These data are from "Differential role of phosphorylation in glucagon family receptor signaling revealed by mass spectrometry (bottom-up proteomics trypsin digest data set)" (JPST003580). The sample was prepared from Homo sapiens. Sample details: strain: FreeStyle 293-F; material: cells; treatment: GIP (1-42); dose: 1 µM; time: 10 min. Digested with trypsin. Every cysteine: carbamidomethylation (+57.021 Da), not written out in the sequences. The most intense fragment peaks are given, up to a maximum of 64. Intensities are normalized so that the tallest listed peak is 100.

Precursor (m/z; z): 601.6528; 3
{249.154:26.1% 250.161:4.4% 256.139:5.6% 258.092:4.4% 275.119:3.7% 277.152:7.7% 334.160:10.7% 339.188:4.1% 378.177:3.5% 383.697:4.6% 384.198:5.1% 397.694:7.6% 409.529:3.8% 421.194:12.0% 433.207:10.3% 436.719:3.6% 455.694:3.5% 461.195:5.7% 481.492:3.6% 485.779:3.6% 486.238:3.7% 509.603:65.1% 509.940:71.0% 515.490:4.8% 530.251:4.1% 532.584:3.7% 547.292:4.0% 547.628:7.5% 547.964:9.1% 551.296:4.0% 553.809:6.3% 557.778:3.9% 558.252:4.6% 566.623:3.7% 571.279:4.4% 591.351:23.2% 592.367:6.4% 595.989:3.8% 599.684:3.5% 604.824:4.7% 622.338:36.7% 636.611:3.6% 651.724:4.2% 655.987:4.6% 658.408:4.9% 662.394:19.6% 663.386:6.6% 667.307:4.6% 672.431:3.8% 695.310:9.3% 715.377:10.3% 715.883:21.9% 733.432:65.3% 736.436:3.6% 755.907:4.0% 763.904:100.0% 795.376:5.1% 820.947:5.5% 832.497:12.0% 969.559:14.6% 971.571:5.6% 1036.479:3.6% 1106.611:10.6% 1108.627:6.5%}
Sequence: YLPWHHHVAAGFVLR (confidence 0.99)
Formula: C88H123N25O17
Theoretical neutral mass: 1801.9529 Da
Precursor error: -9.0 ppm
Matched intensity: 68%
Specificity: one end was not made by the enzyme
Matched peaks:
{249.154:26.1% [a(2)+] 250.161:4.4% [none] 256.139:5.6% [none] 258.092:4.4% [none] 275.119:3.7% [none] 277.152:7.7% [b(2)+] 334.160:10.7% [none] 339.188:4.1% [none] 378.177:3.5% [none] 383.697:4.6% [none] 384.198:5.1% [none] 397.694:7.6% [none] 409.529:3.8% [none] 421.194:12.0% [int(PWH)] 433.207:10.3% [none] 436.719:3.6% [none] 455.694:3.5% [none] 461.195:5.7% [none] 481.492:3.6% [none] 485.779:3.6% [none] 486.238:3.7% [b(7)++] 509.603:65.1% [y(13)+++] 509.940:71.0% [y(13)+++ isotope] 515.490:4.8% [none] 530.251:4.1% [none] 532.584:3.7% [none] 547.292:4.0% [none] 547.628:7.5% [none] 547.964:9.1% [none] 551.296:4.0% [none] 553.809:6.3% [y(10)++] 557.778:3.9% [none] 558.252:4.6% [int(PWHH)] 566.623:3.7% [none] 571.279:4.4% [b(9)++] 591.351:23.2% [y(5)+] 592.367:6.4% [none] 595.989:3.8% [none] 599.684:3.5% [none] 604.824:4.7% [none] 622.338:36.7% [y(11)++] 636.611:3.6% [none] 651.724:4.2% [none] 655.987:4.6% [none] 658.408:4.9% [none] 662.394:19.6% [y(6)+] 663.386:6.6% [none] 667.307:4.6% [none] 672.431:3.8% [none] 695.310:9.3% [int(PWHHH)] 715.377:10.3% [y(12)++] 715.883:21.9% [none] 733.432:65.3% [y(7)+] 736.436:3.6% [none] 755.907:4.0% [none] 763.904:100.0% [y(13)++] 795.376:5.1% [none] 820.947:5.5% [none] 832.497:12.0% [y(8)+] 969.559:14.6% [y(9)+] 971.571:5.6% [none] 1036.479:3.6% [none] 1106.611:10.6% [y(10)+] 1108.627:6.5% [none]}